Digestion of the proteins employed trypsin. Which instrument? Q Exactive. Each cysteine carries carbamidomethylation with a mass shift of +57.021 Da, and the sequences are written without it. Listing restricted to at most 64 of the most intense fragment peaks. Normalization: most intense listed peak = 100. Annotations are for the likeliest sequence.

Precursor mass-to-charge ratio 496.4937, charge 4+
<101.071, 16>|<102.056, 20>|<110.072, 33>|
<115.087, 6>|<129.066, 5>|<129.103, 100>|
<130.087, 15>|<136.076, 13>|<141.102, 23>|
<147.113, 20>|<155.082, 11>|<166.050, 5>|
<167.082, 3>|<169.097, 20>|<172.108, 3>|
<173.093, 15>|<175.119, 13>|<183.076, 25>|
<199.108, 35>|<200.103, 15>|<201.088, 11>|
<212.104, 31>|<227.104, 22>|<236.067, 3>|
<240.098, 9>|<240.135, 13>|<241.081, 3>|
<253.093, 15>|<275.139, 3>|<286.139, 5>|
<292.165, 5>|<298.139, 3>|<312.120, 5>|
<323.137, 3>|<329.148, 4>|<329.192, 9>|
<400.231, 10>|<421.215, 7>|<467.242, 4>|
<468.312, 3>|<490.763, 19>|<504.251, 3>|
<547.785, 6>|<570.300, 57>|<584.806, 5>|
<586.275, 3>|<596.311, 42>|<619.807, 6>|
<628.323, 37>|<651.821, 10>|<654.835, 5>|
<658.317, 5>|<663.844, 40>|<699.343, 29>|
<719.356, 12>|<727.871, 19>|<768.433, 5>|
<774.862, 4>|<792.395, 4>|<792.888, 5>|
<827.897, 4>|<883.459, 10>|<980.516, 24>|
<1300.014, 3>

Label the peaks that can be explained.
101.071 → immonium Q
102.056 → immonium E
172.108 → a2
175.119 → y1
183.076 → b2-17
200.103 → b2
298.139 → internal EAP
312.120 → b3-17
329.148 → b3
329.192 → y3
400.231 → y4
584.806 → y10^2
619.807 → y11-17^2
628.323 → y11^2
654.835 → y12-18^2
658.317 → y6
663.844 → y12^2
719.356 → y13-17^2
727.871 → y13^2
792.395 → y14^2
827.897 → b15^2
883.459 → y8

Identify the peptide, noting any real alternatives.
AQEAEQASERPKEEAPGR
Estimated probability: 0.99